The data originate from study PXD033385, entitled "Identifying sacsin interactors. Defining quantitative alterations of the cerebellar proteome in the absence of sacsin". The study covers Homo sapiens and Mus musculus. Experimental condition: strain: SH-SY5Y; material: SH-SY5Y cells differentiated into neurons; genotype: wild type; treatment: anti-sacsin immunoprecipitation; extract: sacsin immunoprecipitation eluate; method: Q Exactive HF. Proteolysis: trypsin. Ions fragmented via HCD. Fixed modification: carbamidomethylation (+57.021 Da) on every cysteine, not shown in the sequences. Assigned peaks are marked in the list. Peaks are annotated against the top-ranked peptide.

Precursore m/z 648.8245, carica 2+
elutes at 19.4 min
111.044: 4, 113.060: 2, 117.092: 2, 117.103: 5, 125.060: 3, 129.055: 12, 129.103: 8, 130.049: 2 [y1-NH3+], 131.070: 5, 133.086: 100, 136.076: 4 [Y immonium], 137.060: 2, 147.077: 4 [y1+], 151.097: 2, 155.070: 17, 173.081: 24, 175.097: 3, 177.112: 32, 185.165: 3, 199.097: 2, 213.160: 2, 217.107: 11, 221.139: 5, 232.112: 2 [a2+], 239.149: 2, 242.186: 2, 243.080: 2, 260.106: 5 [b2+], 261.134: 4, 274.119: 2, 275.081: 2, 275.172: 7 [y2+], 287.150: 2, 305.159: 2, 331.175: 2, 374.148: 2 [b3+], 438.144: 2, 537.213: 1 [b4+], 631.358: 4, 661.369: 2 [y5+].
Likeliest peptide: VCNYVSWIKQ, 85% / none of these, 15%
Chemical formula: C59H89N15O16S; Calculated monoisotopic mass: 1295.6332 Da; Observed mass: 1295.634 Da; Cleavage: one end was not made by the enzyme; Order taken from the database: V1-C2, S6-I8